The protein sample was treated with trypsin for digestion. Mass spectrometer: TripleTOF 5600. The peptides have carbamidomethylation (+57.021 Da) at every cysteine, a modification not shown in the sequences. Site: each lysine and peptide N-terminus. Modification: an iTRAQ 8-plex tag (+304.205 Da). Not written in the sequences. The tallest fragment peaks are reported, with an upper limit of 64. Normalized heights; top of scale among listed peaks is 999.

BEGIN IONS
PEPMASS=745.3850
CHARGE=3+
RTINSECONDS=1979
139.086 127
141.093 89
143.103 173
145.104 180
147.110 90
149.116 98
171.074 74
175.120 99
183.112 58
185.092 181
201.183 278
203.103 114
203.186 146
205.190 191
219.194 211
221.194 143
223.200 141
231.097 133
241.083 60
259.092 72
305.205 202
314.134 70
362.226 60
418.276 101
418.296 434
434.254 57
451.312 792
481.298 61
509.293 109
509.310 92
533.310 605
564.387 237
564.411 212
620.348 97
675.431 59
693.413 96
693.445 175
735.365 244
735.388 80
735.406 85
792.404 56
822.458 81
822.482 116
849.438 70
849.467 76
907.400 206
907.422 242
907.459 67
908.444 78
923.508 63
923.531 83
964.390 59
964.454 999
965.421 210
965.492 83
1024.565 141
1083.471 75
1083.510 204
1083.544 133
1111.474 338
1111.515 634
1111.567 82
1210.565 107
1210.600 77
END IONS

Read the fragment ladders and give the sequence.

Taking the precursor at m/z 745.3850 with its charge of 3+, we get a neutral mass of 2233.133 Da.

y series (read from the C-terminus; start 19.018, water plus a proton):
y1 451.312: +432.294 = K(+304.21)
y2 564.411: +113.099 = L/I
y3 693.445: +129.034 = E
y4 822.482: +129.037 = E
y5 923.531: +101.049 = T
y6 1024.565: +101.034 = T
Going from the last y ion to the whole peptide (MH+): 1209.58 = an open gap

The b-ion series, read from the N-terminus, with a start of 1.007 (one proton):
b1 418.296: +417.289 = L/I with the terminal +304.21
b3 620.348: +202.052 = a gap that fits D + S (order open)
b4 735.388: +115.040 = D
b5 792.404: +57.016 = G
b6 907.422: +115.018 = D
b7 964.454: +57.032 = G
b8 1111.515: +147.061 = F
b9 1210.600: +99.085 = V

That gives L[gap 202.052]DGDGFVTTEELK; these steps do not settle the rest. L = Leu or Ile.

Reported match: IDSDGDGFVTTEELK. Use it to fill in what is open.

- DS: calculated 202.059, observed 202.052
The whole peptide comes to 2233.158 Da, against 2233.133 measured.

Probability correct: 0.99
Labelled peaks:
418.296 → b1
451.312 → y1
564.411 → y2
620.348 → b3
675.431 → y3-18
693.445 → y3
735.388 → b4
792.404 → b5
822.482 → y4
907.422 → b6
923.531 → y5
964.454 → b7
1024.565 → y6
1111.515 → b8
1210.600 → b9